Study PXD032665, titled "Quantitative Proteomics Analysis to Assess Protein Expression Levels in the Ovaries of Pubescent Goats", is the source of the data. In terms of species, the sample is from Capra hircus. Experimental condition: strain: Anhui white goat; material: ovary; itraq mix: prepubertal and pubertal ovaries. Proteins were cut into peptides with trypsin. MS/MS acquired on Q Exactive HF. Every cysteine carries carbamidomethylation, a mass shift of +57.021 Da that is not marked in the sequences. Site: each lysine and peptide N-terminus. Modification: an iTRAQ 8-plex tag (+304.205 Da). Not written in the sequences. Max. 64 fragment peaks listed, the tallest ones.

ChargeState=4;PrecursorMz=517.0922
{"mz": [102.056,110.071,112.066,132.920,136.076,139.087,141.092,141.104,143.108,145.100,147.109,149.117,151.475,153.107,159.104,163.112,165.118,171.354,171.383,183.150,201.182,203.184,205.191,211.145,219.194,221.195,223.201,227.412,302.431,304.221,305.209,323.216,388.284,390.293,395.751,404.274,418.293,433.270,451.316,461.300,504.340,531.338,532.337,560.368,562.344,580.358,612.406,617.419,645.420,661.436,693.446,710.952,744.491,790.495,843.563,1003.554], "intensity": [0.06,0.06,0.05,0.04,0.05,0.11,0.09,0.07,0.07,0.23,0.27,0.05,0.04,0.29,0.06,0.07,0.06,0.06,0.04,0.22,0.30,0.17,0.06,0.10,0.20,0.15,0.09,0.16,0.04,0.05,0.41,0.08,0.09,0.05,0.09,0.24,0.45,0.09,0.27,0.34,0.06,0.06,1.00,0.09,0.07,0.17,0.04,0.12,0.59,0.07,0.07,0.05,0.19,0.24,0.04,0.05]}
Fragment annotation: b2 532.337, b3 645.420, b1 418.293, cleaved tag 305.209, y1 451.316, y4 790.495, PL-CO internal 183.150, b4 744.491, y2 580.358, a3 617.419, PL internal 211.145, y4++ 395.751, y3 693.446, y6++ 661.436, y2-H2O 562.344, imm(E) 102.056, a2 504.340, b5 843.563
Matches: {"LNLVVKPLEK": 0.99}
Modifications: only the fixed ones
Chemical formula: C75[13C]21H169N22[15N]3O23
Calculated monoisotopic mass: 2064.3439 Da
Error: -2.0 ppm
Intensity explained: 51%
Backbone bonds with an ion: 9 of 9
Source protein: Ubiquitin-like protein 4A (UBL4A, A0A452FW51)
Position in protein: 67-76
Taxon: Capra hircus